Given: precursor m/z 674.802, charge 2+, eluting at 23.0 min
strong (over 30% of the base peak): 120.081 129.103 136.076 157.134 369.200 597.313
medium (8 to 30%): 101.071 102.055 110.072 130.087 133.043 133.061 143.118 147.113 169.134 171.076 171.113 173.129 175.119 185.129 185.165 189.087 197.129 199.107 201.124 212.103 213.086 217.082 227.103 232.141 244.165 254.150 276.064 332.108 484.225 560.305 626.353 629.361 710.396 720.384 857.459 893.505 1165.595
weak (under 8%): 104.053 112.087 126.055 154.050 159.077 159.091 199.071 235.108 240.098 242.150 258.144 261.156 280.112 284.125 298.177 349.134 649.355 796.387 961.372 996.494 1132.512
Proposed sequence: SEDC(+57.02)FILDHGR
Match confidence: 0.99
Other contenders: none found
PTMs: carbamidomethylation on C4
Chemical formula: C56H85N17O20S
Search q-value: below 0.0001
Species: Mus musculus
Precursor neutral mass: 1347.589 Da
Residues the ladder does not order: S1-E2
Ion assignments: 369.20 (y3), 120.08 (imm(F)), 597.31 (y5), 217.08 (b2), 710.40 (y6), 189.09 (a2), 110.07 (imm(H)), 175.12 (y1), 484.23 (y4), 133.04 (imm(C(cam))), 857.46 (y7), 332.11 (b3), 232.14 (y2), 102.06 (imm(E)), 199.07 (b2-18), 1132.51 (y9), 112.09 (imm(R-17))

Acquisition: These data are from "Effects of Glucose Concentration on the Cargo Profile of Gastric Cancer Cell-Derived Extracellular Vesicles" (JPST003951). Organism: Mus musculus. The peptides result from digestion with trypsin. Mass spectrometer: Q Exactive.